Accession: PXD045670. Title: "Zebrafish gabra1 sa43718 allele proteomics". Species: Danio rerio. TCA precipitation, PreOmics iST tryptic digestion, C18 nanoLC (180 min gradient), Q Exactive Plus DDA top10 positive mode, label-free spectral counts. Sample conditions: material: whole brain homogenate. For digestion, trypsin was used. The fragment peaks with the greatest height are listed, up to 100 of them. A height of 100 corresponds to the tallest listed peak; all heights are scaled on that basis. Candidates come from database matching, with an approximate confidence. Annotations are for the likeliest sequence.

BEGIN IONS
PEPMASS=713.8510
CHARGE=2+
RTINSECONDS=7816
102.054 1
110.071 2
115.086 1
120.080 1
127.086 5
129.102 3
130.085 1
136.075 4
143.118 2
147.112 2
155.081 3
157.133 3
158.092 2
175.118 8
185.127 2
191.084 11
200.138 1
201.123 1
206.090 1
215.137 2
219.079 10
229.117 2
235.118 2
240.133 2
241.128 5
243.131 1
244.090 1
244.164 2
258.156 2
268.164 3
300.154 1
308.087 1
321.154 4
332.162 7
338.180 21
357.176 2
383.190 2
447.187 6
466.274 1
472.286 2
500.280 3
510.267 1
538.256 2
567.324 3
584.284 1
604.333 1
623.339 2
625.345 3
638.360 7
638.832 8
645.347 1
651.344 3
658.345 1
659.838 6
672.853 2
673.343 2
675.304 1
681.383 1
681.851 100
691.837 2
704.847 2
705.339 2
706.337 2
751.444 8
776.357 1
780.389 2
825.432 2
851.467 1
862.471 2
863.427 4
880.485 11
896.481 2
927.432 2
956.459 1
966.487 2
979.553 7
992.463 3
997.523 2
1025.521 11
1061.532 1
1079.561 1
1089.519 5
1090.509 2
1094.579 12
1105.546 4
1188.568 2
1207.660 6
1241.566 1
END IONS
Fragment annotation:
- 102.054: immonium E
- 136.075: immonium Y
- 158.092: y1-NH3
- 175.118: y1
- 241.128: b2-NH3
- 258.156: b2
- 321.154: y2-NH3
- 338.180: y2
- 472.286: a4
- 500.280: b4
- 538.256: y4
- 651.344: y5
- 681.851: precursor-CH4SO(2+)
- 704.847: precursor-H2O(2+)
- 705.339: precursor-NH3(2+)
- 776.357: b6
- 780.389: y6
- 863.427: y7-CH4SO
- 896.481: b8-CH4SO
- 992.463: y8-CH4SO
- 1025.521: b9-CH4SO
- 1061.532: a9
- 1089.519: b9
- 1105.546: y9-CH4SO
Peptide candidates:
1. TRLEM[Oxidation]EIAEYR (almost certain, 99%)
Mods: oxidation on M5
Molecular formula: C60H99N17O21S
Monoisotopic mass: 1425.6922 Da
Error: -3.3 ppm
Bonds covered: 7 of 10
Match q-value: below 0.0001
Observed mass: 1425.687 Da
Residues whose order the peaks leave open: T1-R2, L3-E4, A8-E9
Another precursor seems to contribute: M[Oxidation]ALDVEIATYRK/2 at m/z 713.38, with y1 147.112, b2 219.079, b3 332.162, b4 447.187, y3 466.274, y4 567.324, y5 638.360, y6 751.444, y7 880.485, y8 979.553, y9 1094.579, y10 1207.660